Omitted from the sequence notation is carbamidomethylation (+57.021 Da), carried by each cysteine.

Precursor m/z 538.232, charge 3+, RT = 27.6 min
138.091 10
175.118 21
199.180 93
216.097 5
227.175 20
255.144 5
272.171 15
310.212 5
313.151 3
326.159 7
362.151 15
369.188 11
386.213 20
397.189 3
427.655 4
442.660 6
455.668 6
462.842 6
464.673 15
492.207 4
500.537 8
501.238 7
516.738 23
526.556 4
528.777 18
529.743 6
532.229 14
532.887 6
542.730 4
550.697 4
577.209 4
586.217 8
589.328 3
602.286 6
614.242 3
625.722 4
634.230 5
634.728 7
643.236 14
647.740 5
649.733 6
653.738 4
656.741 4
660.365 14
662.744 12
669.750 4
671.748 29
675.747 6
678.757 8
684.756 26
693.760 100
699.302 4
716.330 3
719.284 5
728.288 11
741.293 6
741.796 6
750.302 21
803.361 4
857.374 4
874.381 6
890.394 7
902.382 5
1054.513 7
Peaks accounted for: 175.118 [y1] | 272.171 [y2] | 386.213 [y3] | 501.238 [y4] | 602.286 [y5] | 716.330 [y6] | 803.361 [y7] | 890.394 [y8] | 550.697 [y10 2+] | 586.217 [y11 2+] | 643.236 [y12 2+] | 693.760 [y13 2+] | 462.842 [y13 3+] | 750.302 [y14 2+] | 500.537 [y14 3+] | 227.175 [b2] | 255.144 [y2-NH3] | 369.188 [y3-NH3] | 699.302 [y6-NH3] | 577.209 [y11-H2O 2+] | 634.230 [y12-H2O 2+] | 634.728 [y12-NH3 2+] | 684.756 [y13-H2O 2+] | 741.293 [y14-H2O 2+] | 741.796 [y14-NH3 2+] | 310.212 [b3-H2O] | 199.180 [a2] | 532.229 [p-H2O 3+] | 216.097 [TN internal]
Peptide: LITNAGDSSNTDNPR + a calcium ion in place of two protons (+37.947 Da) (site open) (high)
Protein match: Putative 2-alkenal reductase (NVIE_011300, A0A060HP70)
Taxon: Nitrososphaera viennensis

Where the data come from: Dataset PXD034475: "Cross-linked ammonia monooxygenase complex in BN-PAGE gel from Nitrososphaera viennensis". This sample is of Nitrososphaera viennensis EN76 origin. Membranes from ultracentrifugation, DDM extraction, BN-PAGE; AMO band cut and cross-linked in-gel with DSSO, trypsin digestion; nano-LC (UltiMate 3000 RSLC) on Q Exactive HF-X, with or without FAIMS at CV -40/-55/-70 V. The sample: strain: EN76; material: membrane protein complex (ammonia monooxygenase band); treatment: DSSO cross-linking; medium: freshwater medium with ammonium chloride and pyruvate, continuous culture; extract: DDM membrane extract, BN-PAGE band 7. Protease for the digest: trypsin. Fragmentation method: HCD.